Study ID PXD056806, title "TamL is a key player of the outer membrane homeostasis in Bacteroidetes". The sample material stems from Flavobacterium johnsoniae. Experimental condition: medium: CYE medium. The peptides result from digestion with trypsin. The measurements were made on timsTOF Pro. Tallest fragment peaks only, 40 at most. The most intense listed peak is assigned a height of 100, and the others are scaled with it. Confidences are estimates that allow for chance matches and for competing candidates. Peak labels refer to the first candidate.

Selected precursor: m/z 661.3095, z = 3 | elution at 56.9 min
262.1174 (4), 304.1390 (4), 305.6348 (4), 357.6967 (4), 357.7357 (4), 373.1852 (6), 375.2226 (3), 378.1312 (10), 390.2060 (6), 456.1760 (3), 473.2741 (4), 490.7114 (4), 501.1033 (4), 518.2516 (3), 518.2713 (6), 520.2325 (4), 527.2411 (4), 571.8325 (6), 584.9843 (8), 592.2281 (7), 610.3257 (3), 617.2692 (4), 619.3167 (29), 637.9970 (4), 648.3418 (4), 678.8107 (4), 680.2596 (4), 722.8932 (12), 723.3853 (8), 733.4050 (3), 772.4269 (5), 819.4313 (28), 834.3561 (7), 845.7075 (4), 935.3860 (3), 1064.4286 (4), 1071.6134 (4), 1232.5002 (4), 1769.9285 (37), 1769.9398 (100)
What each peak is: 357.6967 -> y6-H2O++, 373.1852 -> y3-NH3, 378.1312 -> internal DFD, 390.2060 -> y3, 456.1760 -> b5-NH3, 518.2713 -> y4, 619.3167 -> y5, 819.4313 -> y7, 834.3561 -> b8, 1064.4286 -> b10, 1232.5002 -> b12-H2O
Plausible peptides:
1. AGTNEVDFDDVSITQNTR - 0.90
PTMs: none
Elemental formula: C81H128N24O34
Calculated mass: 1980.9025 Da
Mass error: +2.1 ppm
Backbone bonds with an ion: 6 of 17
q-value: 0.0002
Protein match: Phosphoenolpyruvate carboxykinase (ATP) (pckA, A5FK68)
Measured neutral mass: 1980.907 Da
Order taken from the database: A1-F8, S12-I13, N16-R18